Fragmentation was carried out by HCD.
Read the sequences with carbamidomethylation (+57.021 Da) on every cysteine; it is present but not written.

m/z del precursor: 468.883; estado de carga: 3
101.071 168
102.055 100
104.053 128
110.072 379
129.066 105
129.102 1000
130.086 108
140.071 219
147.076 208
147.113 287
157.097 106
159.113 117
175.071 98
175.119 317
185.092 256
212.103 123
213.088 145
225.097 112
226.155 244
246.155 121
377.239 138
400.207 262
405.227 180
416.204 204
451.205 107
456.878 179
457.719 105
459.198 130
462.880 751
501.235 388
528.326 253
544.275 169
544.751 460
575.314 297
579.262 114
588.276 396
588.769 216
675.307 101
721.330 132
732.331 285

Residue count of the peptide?
It contains 13 residues.

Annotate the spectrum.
[(101.071, "a1"), (110.072, "H immonium"), (129.102, "y1-18"), (130.086, "y1-17"), (147.076, "internal SS-28"), (147.113, "y1"), (175.071, "internal SS"), (212.103, "b2-18"), (213.088, "b2-17"), (225.097, "internal SH"), (400.207, "y7^2"), (457.719, "y8^2"), (462.880, "p-18^3"), (501.235, "y9^2"), (544.751, "y10^2"), (575.314, "y5"), (579.262, "y11-18^2")]

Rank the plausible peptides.
QTSSSDSHSLNNK [very high]

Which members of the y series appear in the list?
y1, y5, y7, y8, y9 and y10.

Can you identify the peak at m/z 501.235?
The peak at m/z 501.235 is y9^2: the last 9 residues (SDSHSLNNK), charge 2+.

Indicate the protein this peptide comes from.
RecQ-mediated genome instability protein 1 (RMI1, Q9H9A7), residues 429 to 441.